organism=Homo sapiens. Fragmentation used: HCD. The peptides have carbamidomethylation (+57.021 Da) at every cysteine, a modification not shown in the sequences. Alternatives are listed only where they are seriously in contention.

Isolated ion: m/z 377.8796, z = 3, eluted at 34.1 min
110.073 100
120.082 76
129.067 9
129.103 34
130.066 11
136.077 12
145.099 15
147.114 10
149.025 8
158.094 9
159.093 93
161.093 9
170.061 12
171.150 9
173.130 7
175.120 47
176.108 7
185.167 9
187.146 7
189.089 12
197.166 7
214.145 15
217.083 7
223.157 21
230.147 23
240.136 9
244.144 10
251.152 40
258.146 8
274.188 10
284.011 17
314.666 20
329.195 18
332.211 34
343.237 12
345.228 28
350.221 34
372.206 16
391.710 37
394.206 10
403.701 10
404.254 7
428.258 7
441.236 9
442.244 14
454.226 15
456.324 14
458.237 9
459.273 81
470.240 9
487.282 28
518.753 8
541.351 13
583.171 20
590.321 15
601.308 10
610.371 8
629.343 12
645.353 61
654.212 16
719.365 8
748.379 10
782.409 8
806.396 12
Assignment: HLVHWNAVR
Certainty: almost certain
Other contenders: -
Modified residues: none; Calculated mass: 1130.6097 Da; Precursor error: +6.4 ppm; Explained intensity: 55%; Cleavages seen: 7 of 8; Organism: Homo sapiens; Measured neutral mass: 1130.617 Da; Residues whose order the peaks leave open: H1-L2
Annotated peaks:
- 110.073: immonium H
- 158.094: y1-NH3
- 159.093: immonium W
- 175.120: y1
- 223.157: a2
- 244.144: b4++
- 251.152: b2
- 274.188: y2
- 314.666: y5-NH3++
- 332.211: b3-H2O
- 345.228: y3
- 350.221: b3
- 372.206: precursor-NH3+++
- 391.710: y6++
- 394.206: b6++
- 442.244: y4-NH3
- 459.273: y4
- 487.282: b4
- 645.353: y5
- 782.409: y6